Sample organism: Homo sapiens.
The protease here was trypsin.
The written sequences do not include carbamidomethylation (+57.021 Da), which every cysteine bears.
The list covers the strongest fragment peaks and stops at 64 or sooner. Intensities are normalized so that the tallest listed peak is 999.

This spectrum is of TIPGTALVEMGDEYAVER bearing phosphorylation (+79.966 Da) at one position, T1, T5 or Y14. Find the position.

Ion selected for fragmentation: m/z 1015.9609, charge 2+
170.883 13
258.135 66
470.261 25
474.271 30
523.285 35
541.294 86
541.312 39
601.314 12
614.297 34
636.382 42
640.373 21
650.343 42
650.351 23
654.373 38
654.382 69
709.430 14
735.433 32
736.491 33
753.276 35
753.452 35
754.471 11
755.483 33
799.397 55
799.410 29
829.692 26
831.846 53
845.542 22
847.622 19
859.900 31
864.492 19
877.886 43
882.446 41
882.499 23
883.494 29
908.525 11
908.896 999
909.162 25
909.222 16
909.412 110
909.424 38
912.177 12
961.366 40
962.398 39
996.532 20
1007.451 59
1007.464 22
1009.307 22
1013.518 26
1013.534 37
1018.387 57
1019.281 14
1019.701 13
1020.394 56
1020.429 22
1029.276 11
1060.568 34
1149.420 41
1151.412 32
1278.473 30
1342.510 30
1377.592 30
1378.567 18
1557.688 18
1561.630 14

Y14 is the modified position, so the peptide reads TIPGTALVEMGDEY(+79.97)AVER. Putting the modification on Y14 matches b6 at 541.294, b7 at 654.382 and y8 at 1018.387; putting it on T5 does not. The signal assigned to b6 at 541.294, b7 at 654.382 and y16 2+ at 908.896 is compatible with Y14 and not with T1.

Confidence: 99%
Explained peaks:
  470.261 b5
  474.271 y4
  523.285 b6-H2O
  541.294 b6
  654.382 b7
  735.433 b8-H2O
  753.452 b8
  864.492 b9-H2O
  882.499 b9
  908.896 y16 2+
  961.366 y7
  1007.451 precursor-NH3 2+
  1013.534 b10
  1018.387 y8
  1149.420 y9
  1278.473 y10